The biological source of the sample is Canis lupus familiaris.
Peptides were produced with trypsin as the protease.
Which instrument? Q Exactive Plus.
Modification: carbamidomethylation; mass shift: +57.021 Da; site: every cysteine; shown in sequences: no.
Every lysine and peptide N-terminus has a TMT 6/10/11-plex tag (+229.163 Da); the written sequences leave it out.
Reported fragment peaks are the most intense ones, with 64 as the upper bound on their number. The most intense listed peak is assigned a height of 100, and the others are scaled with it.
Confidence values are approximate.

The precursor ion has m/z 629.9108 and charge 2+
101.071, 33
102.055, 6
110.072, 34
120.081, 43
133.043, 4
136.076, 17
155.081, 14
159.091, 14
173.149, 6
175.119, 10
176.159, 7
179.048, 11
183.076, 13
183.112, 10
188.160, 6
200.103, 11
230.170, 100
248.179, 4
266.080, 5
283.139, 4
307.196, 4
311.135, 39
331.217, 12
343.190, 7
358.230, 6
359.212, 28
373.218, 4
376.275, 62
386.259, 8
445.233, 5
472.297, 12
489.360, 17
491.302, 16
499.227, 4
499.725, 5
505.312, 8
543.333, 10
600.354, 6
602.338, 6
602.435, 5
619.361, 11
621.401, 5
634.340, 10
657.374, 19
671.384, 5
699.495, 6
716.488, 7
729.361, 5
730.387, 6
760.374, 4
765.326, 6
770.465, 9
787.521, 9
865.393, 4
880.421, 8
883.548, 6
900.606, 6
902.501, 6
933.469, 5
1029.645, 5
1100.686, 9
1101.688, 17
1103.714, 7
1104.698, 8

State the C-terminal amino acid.
K, lysine.

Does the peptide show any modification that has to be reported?
No modifications to list.

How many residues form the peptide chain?
It has 7 residues.

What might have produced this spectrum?
1. ELANILK (98%)

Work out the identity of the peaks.
102.06: Imm-E
230.17: tag ion
331.22: a1
359.21: b1
376.28: y1
472.30: b2
489.36: y2
543.33: b3
602.44: y3
621.40: parent-NH3^2
657.37: b4
716.49: y4
770.47: b5
787.52: y5
883.55: b6
900.61: y6

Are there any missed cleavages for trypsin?
None.

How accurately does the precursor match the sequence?
Since the calculated m/z is 629.9104, the error works out to +0.7 ppm.

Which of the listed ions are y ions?
y1, y2, y3, y4, y5 and y6.

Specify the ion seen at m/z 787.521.
Ion y5 is the peak at m/z 787.521: the last 5 residues (ANILK), charge 1+.